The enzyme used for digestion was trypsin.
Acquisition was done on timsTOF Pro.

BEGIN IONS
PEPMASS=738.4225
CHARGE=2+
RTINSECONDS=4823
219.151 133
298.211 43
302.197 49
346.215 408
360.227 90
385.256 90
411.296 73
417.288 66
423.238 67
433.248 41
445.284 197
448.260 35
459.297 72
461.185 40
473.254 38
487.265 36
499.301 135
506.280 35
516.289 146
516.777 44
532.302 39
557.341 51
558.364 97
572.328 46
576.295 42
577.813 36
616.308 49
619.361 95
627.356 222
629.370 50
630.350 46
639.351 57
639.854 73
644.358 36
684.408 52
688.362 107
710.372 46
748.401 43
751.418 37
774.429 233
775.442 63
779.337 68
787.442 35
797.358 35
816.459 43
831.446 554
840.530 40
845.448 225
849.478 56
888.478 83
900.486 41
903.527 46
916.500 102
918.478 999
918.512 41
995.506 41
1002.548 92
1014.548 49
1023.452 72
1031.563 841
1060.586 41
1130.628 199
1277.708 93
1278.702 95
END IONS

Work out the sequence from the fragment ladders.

The precursor m/z of 738.4225 at charge 2+ translates to a neutral mass of 1474.830 Da.

y ladder, read from the C-terminal end, beginning with water plus a proton (19.018):
y ion 385.256: +366.238 = a stretch that the mass alone does not identify
y ion 499.301: +114.045 = N
y ion 627.356: +128.055 = Q
y ion 774.429: +147.073 = F
y ion 831.446: +57.017 = G
y ion 918.478: +87.032 = S
y ion 1031.563: +113.085 = L/I
y ion 1130.628: +99.065 = V
y ion 1277.708: +147.080 = F
Beyond the last y ion, up to the whole peptide (MH+): 198.13 = a mass that would fit V + V

b ladder as read from the N-terminus, with a proton (1.007) as the base:
b ion 346.215: +345.208 = a stretch that the mass alone does not identify
b ion 445.284: +99.069 = V
b ion 558.364: +113.080 = L/I
b ion 849.478: +291.114 = a gap consistent with Q + Y

Together the steps give <gap 198.13>FVLSGFQN<gap 366.238>, with each open stretch written as its mass. I and L are not distinguished.

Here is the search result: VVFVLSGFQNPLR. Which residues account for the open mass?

VV weighs 198.137, for the gap of 198.13.
PLR weighs 366.238, for the gap of 366.238.
Whole peptide: calculated 1474.830 Da, measured 1474.830.

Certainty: 0.99
Explained peaks: [(346.215, "b3"), (360.227, "int FVL"), (385.256, "y3"), (417.288, "a4"), (445.284, "b4"), (459.297, "int VFVL"), (499.301, "y4"), (516.289, "y9²⁺"), (558.364, "b5"), (627.356, "y5"), (630.350, "y11-H2O²⁺"), (639.351, "y11²⁺"), (639.854, "y11²⁺ 13C"), (684.408, "b7-H2O"), (774.429, "y6"), (831.446, "y7"), (849.478, "b8"), (900.486, "y8-H2O"), (918.478, "y8"), (1014.548, "y9-NH3"), (1031.563, "y9"), (1130.628, "y10"), (1277.708, "y11"), (1278.702, "y11 13C")]